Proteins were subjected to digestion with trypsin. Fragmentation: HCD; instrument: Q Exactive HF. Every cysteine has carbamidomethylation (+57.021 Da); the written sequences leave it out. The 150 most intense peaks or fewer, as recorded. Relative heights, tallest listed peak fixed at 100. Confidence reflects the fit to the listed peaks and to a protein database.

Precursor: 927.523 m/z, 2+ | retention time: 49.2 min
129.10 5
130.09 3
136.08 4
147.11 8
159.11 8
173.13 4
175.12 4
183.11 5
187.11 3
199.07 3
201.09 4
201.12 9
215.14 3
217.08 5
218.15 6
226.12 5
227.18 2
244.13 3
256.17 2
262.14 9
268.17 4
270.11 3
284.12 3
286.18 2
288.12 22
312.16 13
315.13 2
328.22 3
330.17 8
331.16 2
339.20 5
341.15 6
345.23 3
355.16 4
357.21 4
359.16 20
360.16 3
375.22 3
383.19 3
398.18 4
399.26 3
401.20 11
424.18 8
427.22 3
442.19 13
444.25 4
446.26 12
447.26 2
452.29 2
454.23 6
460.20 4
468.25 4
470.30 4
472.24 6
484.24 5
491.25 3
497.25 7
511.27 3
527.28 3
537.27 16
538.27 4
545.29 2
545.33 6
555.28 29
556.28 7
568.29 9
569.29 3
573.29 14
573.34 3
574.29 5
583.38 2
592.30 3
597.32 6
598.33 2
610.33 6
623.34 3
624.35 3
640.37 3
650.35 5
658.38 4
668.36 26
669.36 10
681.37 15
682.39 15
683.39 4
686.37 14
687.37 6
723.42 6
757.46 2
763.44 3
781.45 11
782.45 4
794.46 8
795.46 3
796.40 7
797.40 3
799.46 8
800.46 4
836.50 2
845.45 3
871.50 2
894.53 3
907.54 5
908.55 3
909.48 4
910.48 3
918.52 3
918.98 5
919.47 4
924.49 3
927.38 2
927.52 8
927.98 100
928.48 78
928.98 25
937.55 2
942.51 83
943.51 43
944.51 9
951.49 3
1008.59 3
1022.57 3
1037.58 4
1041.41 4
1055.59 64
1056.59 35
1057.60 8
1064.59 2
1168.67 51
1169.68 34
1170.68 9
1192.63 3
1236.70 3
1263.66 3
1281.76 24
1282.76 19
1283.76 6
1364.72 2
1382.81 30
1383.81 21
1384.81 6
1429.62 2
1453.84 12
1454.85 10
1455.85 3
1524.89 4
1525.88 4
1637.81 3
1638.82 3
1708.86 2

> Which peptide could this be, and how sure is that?
  ISEAATLILPYHVAIDK	confident

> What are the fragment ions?
129.10 y1-18, 130.09 y1-17, 136.08 imm(Y), 147.11 y1, 173.13 a2, 183.11 b2-18, 199.07 int(SE-18), 201.09 int(EA), 201.12 b2, 215.14 int(TL), 217.08 int(SE), 227.18 int(LI), 244.13 y2-18, 262.14 y2, 268.17 int(ATL-18), 270.11 int(SEA-18), 286.18 int(ATL), 288.12 int(SEA), 312.16 b3-18, 328.22 int(TLI), 330.17 b3, 357.21 y3-18, 359.16 int(SEAA), 360.16 int(SEAA) 13C, 375.22 y3, 383.19 b4-18, 398.18 int(PYH), 399.26 int(ATLI), 401.20 b4, 444.25 a5, 446.26 y4, 447.26 y4 13C, 454.23 b5-18, 472.24 b5, 497.25 int(PYHV), 511.27 int(LPYH), 545.29 a6, 545.33 y5, 555.28 b6-18, 556.28 b6-18 13C, 568.29 int(PYHVA), 569.29 int(PYHVA) 13C, 573.29 b6, 574.29 b6 13C, 658.38 a7, 668.36 b7-18, 669.36 b7-18 13C, 681.37 int(PYHVAI), 682.39 y6, 683.39 y6 13C, 686.37 b7, 687.37 b7 13C, 781.45 b8-18, 782.45 b8-18 13C, 799.46 b8, 800.46 b8 13C, 845.45 y7, 894.53 b9-18, 918.52 parent-18^2+, 924.49 y8-18, 927.52 parent^2+, 942.51 y8, 943.51 y8 13C, 944.51 y8 13C2, 1037.58 y9-18, 1055.59 y9, 1056.59 y9 13C, 1057.60 y9 13C2, 1168.67 y10, 1169.68 y10 13C, 1170.68 y10 13C2, 1281.76 y11, 1282.76 y11 13C, 1283.76 y11 13C2, 1382.81 y12, 1383.81 y12 13C, 1384.81 y12 13C2, 1453.84 y13, 1454.85 y13 13C, 1455.85 y13 13C2, 1524.89 y14, 1525.88 y14 13C

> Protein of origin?
Adenylosuccinate synthetase (purA, A0A1K0JQT4), residues 107 to 123.

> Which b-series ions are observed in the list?
b2, b3, b4, b5, b6, b7 and b8.